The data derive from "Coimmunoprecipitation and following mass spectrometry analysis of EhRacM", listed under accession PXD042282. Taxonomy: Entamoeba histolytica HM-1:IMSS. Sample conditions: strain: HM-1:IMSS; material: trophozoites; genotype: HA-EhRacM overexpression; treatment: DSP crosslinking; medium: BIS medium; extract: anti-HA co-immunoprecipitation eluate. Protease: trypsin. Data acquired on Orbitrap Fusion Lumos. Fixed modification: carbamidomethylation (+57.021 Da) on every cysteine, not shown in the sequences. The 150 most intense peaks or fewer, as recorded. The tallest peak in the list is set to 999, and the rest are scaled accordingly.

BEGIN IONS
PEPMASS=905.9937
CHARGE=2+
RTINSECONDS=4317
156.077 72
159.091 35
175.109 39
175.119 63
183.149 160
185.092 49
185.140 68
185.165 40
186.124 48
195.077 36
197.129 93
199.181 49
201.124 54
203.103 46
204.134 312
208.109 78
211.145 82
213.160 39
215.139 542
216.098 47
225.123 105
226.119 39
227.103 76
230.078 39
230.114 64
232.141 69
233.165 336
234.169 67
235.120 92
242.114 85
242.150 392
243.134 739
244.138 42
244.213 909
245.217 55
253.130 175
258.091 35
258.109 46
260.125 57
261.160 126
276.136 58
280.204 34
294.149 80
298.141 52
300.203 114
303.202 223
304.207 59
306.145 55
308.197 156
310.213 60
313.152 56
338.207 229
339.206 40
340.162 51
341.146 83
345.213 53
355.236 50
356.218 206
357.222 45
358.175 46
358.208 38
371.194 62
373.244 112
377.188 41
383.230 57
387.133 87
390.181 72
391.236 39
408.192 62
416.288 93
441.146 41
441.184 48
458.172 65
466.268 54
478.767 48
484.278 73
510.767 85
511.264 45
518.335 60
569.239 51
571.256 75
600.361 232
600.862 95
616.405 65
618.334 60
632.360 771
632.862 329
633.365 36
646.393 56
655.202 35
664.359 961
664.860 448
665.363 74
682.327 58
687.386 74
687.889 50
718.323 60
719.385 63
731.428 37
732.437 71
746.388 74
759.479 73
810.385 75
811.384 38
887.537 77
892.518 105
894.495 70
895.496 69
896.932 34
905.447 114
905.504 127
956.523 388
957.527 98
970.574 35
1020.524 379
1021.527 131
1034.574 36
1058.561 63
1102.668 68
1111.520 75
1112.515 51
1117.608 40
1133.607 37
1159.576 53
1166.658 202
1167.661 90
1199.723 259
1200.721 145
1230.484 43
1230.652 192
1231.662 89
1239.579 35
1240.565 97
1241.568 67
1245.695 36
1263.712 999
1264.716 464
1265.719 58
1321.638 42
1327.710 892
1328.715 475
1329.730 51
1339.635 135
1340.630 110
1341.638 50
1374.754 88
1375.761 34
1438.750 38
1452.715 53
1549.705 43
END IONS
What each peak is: 294.15 -> y2 | 441.18 -> y3 | 569.24 -> y4 | 682.33 -> y5 | 810.39 -> y6 | 1020.52 -> y8 | 510.77 -> y8++ | 1133.61 -> y9 | 1230.65 -> y10 | 1327.71 -> y11 | 664.36 -> y11++ | 243.13 -> b2 | 356.22 -> b3 | 484.28 -> b4 | 276.14 -> y2-H2O | 377.19 -> y3-CH4SO | 746.39 -> y6-CH4SO | 956.52 -> y8-CH4SO | 478.77 -> y8-CH4SO++ | 1166.66 -> y10-CH4SO | 1263.71 -> y11-CH4SO | 632.36 -> y11-CH4SO++ | 1438.75 -> y12-NH3 | 225.12 -> b2-H2O | 338.21 -> b3-H2O | 466.27 -> b4-H2O | 215.14 -> a2 | 308.20 -> int. PPL | 339.21 -> int. IQP | 355.24 -> int. IIQ | 518.34 -> int. PPLPI | 646.39 -> int. PPLPIQ | 244.14 -> b2 isotope | 357.22 -> b3 isotope | 511.26 -> y8++ isotope | 632.86 -> y11-CH4SO++ isotope | 633.37 -> y11-CH4SO++ 2nd isotope | 664.86 -> y11++ isotope | 665.36 -> y11++ 2nd isotope | 811.38 -> y6 isotope | 957.53 -> y8-CH4SO isotope | 1021.53 -> y8 isotope | 1167.66 -> y10-CH4SO isotope | 1231.66 -> y10 isotope | 1264.72 -> y11-CH4SO isotope | 1265.72 -> y11-CH4SO 2nd isotope | 1328.72 -> y11 isotope
Sequence: EIIQPPLPIQLQM[Oxidation]M[Oxidation]K (prob. 99%)
Molecular formula: C81H139N19O23S2
Monoisotopic mass: 1809.9733 Da
Mass error: -0.2 ppm
Intensity explained: 53%
Backbone bonds with an ion: 11 of 14
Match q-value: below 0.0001
From protein: Rap/Ran GTPase activating protein, putative (EHI_139960, C4M954)
Organism: Entamoeba histolytica
Residues whose order the peaks leave open: E1-I2, P8-I9, M14-K15
Apparently also in the isolation window: QSAAIVEFNNFEIDGR [z=2] - 175.12 -> y1 | 216.10 -> b2 | 232.14 -> y2 | 358.18 -> b4 | 1111.52 -> y9 | 1240.57 -> y10 | 1339.64 -> y11 | 1452.72 -> y12